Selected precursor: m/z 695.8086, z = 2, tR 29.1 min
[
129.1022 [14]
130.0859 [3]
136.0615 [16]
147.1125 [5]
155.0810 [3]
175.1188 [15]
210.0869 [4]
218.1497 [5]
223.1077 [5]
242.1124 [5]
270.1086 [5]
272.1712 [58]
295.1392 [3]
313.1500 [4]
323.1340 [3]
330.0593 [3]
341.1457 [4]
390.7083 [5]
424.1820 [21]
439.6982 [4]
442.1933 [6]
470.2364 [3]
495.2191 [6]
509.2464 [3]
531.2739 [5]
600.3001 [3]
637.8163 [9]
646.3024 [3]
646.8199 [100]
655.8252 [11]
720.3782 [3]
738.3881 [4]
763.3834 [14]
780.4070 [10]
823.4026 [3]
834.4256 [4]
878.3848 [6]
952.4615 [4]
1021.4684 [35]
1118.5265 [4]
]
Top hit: [Gln->pyro-Glu]-QASATAPGRES[Phospho]PR (99%)
Mods: cyclisation to pyroglutamate on the N-terminus and phosphorylation on S11 | Calculated monoisotopic mass: 1389.6038 Da | Error: -0.8 ppm | Protein's organism: Mus musculus | Measured neutral mass: 1389.603 Da
Explained peaks:
a2: 155.0810
y1: 175.1188
a3: 242.1124
b3: 270.1086
y2: 272.1712
a4: 313.1500
b4-H2O: 323.1340
b4: 341.1457
y7-H3PO4++: 390.7083
b5-H2O: 424.1820
y7++: 439.6982
b5: 442.1933
y4-H3PO4: 470.2364
b6-H2O: 495.2191
p-H3PO4++: 646.8199
y7-H3PO4: 780.4070
b9: 823.4026
y7: 878.3848
b11-H3PO4: 1021.4684
b12-H3PO4: 1118.5265

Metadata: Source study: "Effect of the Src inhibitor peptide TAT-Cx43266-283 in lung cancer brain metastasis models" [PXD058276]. The material is from Mus musculus. Sample conditions: extract: phosphopeptides (titanium dioxide enrichment). For digestion, trypsin was used. Acquired on Q Exactive.